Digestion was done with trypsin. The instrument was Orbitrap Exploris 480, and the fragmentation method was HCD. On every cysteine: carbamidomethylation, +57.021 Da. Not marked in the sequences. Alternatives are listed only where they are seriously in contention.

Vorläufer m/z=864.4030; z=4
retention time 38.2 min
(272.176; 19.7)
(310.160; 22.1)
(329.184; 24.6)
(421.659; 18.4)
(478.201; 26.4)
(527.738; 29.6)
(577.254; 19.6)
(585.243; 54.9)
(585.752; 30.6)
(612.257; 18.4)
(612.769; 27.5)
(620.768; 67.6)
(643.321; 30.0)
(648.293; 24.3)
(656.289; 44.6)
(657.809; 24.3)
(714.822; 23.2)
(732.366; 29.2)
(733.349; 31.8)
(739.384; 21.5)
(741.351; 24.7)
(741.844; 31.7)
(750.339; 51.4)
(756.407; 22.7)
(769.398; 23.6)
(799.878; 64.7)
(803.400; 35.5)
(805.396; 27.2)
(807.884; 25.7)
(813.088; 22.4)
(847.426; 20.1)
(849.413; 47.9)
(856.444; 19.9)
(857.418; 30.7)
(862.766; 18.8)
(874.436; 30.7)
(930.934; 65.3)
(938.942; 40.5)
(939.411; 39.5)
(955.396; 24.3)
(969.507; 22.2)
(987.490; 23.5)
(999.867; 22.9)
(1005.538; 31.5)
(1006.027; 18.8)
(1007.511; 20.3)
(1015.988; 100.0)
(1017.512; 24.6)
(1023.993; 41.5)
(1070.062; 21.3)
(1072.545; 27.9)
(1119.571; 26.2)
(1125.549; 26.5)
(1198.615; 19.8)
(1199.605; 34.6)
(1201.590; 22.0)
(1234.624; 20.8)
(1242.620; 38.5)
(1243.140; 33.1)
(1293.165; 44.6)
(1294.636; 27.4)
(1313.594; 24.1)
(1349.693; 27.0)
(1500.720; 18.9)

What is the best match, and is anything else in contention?
QHNEDAM(+15.99)LVDAALGLYVVADGMGGHAAGEVASNR
Confidence: high

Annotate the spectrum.
421.659 b7++
478.201 b8++
527.738 b9++
585.243 b10++
612.257 b11-NH3++
620.768 b11++
648.293 y14-H2O++
656.289 b12++
714.822 y15++
732.366 y7
741.351 b14++
750.339 y16++
799.878 y17++
803.400 y8
849.413 y18++
856.444 y9-H2O
857.418 y9-NH3
874.436 y9
930.934 y19++
955.396 b8
987.490 y20++
1015.988 y21++
1072.545 y22++
1125.549 y12
1313.594 y14

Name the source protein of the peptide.
Protein phosphatase (BHS09_21690, A0AAE6G1P6), residues 21 to 54; the same sequence is also encoded elsewhere (other genes: 1).